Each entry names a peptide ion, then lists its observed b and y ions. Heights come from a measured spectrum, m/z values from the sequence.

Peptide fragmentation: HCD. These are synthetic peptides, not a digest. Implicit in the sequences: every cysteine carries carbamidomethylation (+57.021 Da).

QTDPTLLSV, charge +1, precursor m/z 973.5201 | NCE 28
205.1183; I=3 <y2>
230.1135; I=4 <b2>
345.1405; I=18 <b3>
543.2409; I=18 <b5>
629.3868; I=58 <y6>
656.3250; I=70 <b6>
744.4138; I=4 <y7>
769.4091; I=100 <b7>
856.4411; I=29 <b8>

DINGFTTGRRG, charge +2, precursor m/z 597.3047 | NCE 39
229.1183; I=22 <b2>
232.1404; I=8 <y2>
273.6590; I=4 <y5++>
324.1828; I=4 <y6++>
343.1612; I=7 <b3>
397.7170; I=13 <y7++>
400.1827; I=10 <b4>
426.2278; I=100 <y8++>
445.2630; I=2 <y4>
483.2492; I=26 <y9++>
539.7913; I=82 <y10++>
546.3107; I=5 <y5>
559.7887; I=2 <b10++>
647.3583; I=8 <y6>
794.4268; I=2 <y7>
851.4482; I=9 <y8>
965.4911; I=7 <y9>

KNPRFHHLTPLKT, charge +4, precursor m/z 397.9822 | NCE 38
120.0655; I=92 <y1>
229.6523; I=19 <y4++>
243.1452; I=6 <b2>
248.1605; I=85 <y2>
306.4999; I=3 <b7+++>
344.1946; I=3 <b8+++>
361.2445; I=14 <y3>
390.7168; I=48 <b6++>
458.2973; I=40 <y4>
459.2463; I=100 <b7++>
496.2990; I=6 <b4>
515.7883; I=18 <b8++>
559.3450; I=7 <y5>
566.3121; I=9 <b9++>
643.3674; I=7 <b5>
780.4264; I=55 <b6>
917.4853; I=6 <b7>

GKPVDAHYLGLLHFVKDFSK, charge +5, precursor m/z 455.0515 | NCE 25
147.1128; I=12 <y1>
186.1237; I=100 <b2>
234.1448; I=13 <y2>
290.1486; I=6 <b8+++>
336.5151; I=9 <y8+++>
353.1876; I=7 <b7++>
362.2054; I=5 <y6++>
381.2133; I=26 <y3>
430.9117; I=8 <y11+++>
435.7396; I=29 <y7++>
468.6064; I=9 <y12+++>
496.2402; I=15 <y4>
497.2718; I=16 <b5>
504.2691; I=36 <y8++>
519.7720; I=15 <b10++>
522.9608; I=13 <y13+++>
560.8111; I=19 <y9++>
568.3090; I=9 <b6>
568.6471; I=13 <y14+++>
576.3140; I=14 <b11++>
592.3262; I=10 <y15+++>
592.6700; I=24 <b16+++>
617.3531; I=6 <y10++>
624.3351; I=13 <y5>
630.6685; I=52 <y16+++>
631.0123; I=47 <b17+++>
645.8639; I=61 <y11++>
663.6913; I=46 <y17+++>
702.4059; I=51 <y12++>
723.4036; I=16 <y6>
783.9376; I=24 <y13++>
870.4720; I=21 <y7>

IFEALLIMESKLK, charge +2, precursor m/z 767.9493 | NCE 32
147.1128; I=12 <y1>
260.1969; I=10 <y2>
261.1598; I=76 <b2>
388.2918; I=9 <y3>
390.2024; I=44 <b3>
461.2395; I=64 <b4>
475.3239; I=24 <y4>
481.2912; I=3 <y8++>
537.8332; I=2 <y9++>
573.3517; I=6 <y10++>
574.3235; I=40 <b5>
604.3665; I=19 <y5>
637.8730; I=8 <y11++>
687.4076; I=17 <b6>
711.4073; I=15 <y12++>
735.4069; I=68 <y6>
800.4916; I=3 <b7>
848.4910; I=93 <y7>
931.5322; I=2 <b8>
961.5751; I=100 <y8>
1074.6592; I=50 <y9>
1145.6963; I=42 <y10>
1274.7389; I=66 <y11>
1421.8073; I=13 <y12>

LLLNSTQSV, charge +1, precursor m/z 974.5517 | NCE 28
118.0863; I=5 <y1>
205.1183; I=3 <y2>
227.1754; I=100 <b2>
333.1768; I=50 <y3>
340.2595; I=50 <b3>
434.2245; I=28 <y4>
454.3024; I=75 <b4>
521.2566; I=23 <y5>
541.3344; I=54 <b5>
635.2995; I=35 <y6>
642.3821; I=39 <b6>
748.3835; I=51 <y7>
770.4407; I=46 <b7>
857.4727; I=41 <b8>
861.4677; I=6 <y8>

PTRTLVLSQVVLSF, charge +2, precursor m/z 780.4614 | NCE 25
166.0863; I=18 <y1>
253.1183; I=21 <y2>
366.2024; I=12 <y3>
465.2708; I=6 <y4>
498.7955; I=48 <b9++>
548.3297; I=98 <b10++>
597.8639; I=100 <b11++>
654.4059; I=40 <b12++>
668.4090; I=13 <b6>
697.9219; I=34 <b13++>
781.4930; I=14 <b7>
868.5251; I=6 <b8>
996.5837; I=11 <b9>
1095.6521; I=28 <b10>
1194.7205; I=43 <b11>
1307.8046; I=12 <b12>

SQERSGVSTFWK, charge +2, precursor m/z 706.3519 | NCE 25
147.1128; I=35 <y1>
216.0979; I=6 <b2>
333.1921; I=62 <y2>
466.7253; I=5 <b9++>
480.2605; I=15 <y3>
501.2416; I=4 <b4>
534.2853; I=10 <y9++>
540.2595; I=5 <b10++>
581.3082; I=7 <y4>
598.8066; I=4 <y10++>
633.2991; I=11 <b11++>
668.3402; I=14 <y5>
744.3635; I=15 <b7>
824.4301; I=2 <y7>
831.3955; I=8 <b8>
911.4622; I=4 <y8>
932.4432; I=22 <b9>
1067.5632; I=2 <y9>
1079.5116; I=100 <b10>
1196.6058; I=3 <y10>
1265.5909; I=51 <b11>

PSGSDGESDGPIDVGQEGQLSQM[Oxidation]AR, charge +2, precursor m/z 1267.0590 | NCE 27
175.1190; I=12 <y1>
246.1561; I=10 <y2>
329.1456; I=5 <b4>
393.1915; I=10 <y3>
444.1725; I=46 <b5>
521.2501; I=14 <y4>
608.2820; I=35 <y5>
630.2366; I=27 <b7>
717.2686; I=11 <b8>
721.3661; I=19 <y6>
832.2955; I=100 <b9>
849.4247; I=5 <y7>
851.4149; I=4 <y16++>
889.3170; I=9 <b10>
906.4462; I=33 <y8>
1035.4888; I=19 <y9>
1045.4764; I=19 <y20++>
1099.4539; I=35 <b12>
1102.9899; I=3 <y21++>
1146.5059; I=4 <y22++>
1163.5474; I=11 <y10>
1175.0166; I=15 <y23++>
1214.4807; I=56 <b13>
1218.5326; I=10 <y24++>
1220.5688; I=76 <y11>
1313.5492; I=32 <b14>
1319.6372; I=58 <y12>
1434.6642; I=42 <y13>
1498.6293; I=6 <b16>
1627.6719; I=8 <b17>
1644.8010; I=11 <y15>
1684.6932; I=3 <b18>
1701.8225; I=45 <y16>
1812.7518; I=2 <b19>
1816.8494; I=3 <y17>
1903.8815; I=9 <y18>
1925.8359; I=4 <b20>